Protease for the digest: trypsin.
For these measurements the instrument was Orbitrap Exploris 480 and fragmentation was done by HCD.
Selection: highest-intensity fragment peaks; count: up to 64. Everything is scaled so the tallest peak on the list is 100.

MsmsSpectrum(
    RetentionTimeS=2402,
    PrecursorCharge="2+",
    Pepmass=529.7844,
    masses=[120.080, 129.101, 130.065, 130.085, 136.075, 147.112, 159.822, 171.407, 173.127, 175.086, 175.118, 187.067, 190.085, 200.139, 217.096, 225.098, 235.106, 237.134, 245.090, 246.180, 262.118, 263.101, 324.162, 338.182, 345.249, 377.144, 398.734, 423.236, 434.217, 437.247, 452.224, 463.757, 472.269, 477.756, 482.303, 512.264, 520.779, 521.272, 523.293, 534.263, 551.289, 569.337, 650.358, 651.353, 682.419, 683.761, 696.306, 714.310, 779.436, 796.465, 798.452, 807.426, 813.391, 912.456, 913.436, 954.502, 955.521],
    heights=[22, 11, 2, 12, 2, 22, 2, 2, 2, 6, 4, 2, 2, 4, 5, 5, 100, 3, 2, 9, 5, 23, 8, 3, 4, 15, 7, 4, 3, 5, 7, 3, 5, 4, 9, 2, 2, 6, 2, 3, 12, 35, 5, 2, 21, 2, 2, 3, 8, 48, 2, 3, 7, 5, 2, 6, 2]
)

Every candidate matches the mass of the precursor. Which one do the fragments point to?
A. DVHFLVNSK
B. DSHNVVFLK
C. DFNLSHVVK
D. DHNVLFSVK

Answer: C

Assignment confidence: almost certain, 99%
Matched peaks:
immonium F: 120.080
y1-H2O+: 129.101
y1-NH3+: 130.085
y1+: 147.112
int SH: 225.098
a2+: 235.106
int HV: 237.134
b2-H2O+: 245.090
y2+: 246.180
int FN: 262.118
b2+: 263.101
int LSH: 338.182
y3+: 345.249
b3+: 377.144
y7++: 398.734
int LSHV: 437.247
int NLSH: 452.224
y8-NH3++: 463.757
y8++: 472.269
y4+: 482.303
parent-H2O++: 520.779
parent-NH3++: 521.272
y5+: 569.337
y6+: 682.419
b6-H2O+: 696.306
b6+: 714.310
y7-NH3+: 779.436
y7+: 796.465
b7+: 813.391
b8+: 912.456